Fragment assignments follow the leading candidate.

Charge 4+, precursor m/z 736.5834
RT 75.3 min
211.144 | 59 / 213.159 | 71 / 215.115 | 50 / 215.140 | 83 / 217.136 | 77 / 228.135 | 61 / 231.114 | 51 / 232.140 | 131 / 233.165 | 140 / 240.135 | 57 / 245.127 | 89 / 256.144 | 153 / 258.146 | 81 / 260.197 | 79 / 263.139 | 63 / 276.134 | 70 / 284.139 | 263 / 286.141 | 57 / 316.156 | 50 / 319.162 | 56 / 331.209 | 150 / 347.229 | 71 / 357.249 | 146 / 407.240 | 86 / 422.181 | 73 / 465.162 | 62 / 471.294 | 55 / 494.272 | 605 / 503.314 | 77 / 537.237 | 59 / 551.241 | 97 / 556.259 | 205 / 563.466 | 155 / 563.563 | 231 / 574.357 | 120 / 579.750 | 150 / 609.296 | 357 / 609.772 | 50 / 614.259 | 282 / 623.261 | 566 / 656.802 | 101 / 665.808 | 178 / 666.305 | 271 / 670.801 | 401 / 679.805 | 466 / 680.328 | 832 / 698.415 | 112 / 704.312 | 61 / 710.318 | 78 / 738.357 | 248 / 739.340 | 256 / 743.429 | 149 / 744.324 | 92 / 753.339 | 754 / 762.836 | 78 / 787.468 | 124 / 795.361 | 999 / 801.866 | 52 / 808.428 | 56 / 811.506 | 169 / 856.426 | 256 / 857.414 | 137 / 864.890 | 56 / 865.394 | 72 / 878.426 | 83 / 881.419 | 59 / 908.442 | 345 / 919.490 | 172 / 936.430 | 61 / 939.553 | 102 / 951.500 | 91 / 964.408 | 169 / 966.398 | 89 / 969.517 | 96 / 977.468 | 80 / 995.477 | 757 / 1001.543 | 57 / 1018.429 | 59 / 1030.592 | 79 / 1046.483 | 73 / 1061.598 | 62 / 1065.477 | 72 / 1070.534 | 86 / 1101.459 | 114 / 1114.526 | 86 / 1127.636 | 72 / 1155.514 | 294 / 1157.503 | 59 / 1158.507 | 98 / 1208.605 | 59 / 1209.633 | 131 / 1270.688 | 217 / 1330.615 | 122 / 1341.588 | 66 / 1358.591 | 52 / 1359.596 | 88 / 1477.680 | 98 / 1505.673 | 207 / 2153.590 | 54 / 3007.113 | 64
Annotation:
- 795.361: y7
- 680.328: y6
- 995.477: y9
- 753.339: b12^2
- 494.272: y4
- 623.261: b10^2
- 679.805: b11^2
- 670.801: b11-H2O^2
- 609.296: y5
- 908.442: y8
- 1155.514: y10
- 614.259: b10-H2O^2
- 284.139: PW internal
- 1505.673: b12
- 556.259: b4
- 964.408: b7
- 256.144: PW-CO internal
- 579.750: b9^2
- 331.209: y3
- 232.140: y2
- 1330.615: a11
- 1101.459: b8
- 1477.680: a12
- 1158.507: b9
- 551.241: b8^2
- 744.324: b12-H2O^2
- 245.127: FP internal
- 966.398: b15-NH3^2
- 1114.526: y19^2
- 258.146: GSI internal
- 977.468: y9-H2O
- 1341.588: y11
- 263.139: YV internal
- 465.162: DADY internal
- 1018.429: b16^2
- 240.135: GSI-H2O internal
- 1358.591: b11
- 801.866: b13^2
- 215.115: y2-NH3
Assignment: RHFDC(+57.02)TFHGSIFPWC(+57.02)SLDADYVGR (confidence 0.99)
Modified residues: carbamidomethylation on C5 and carbamidomethylation on C15; Intensity explained: 61%; Cleavages seen: 18 of 23; Residues the ladder does not order: R1-D4, T6-F7, G23-R24

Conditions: Derived from Ovis aries. Recorded for this sample: strain: hair sheep. Enzyme: trypsin. Spectra from Q Exactive Plus.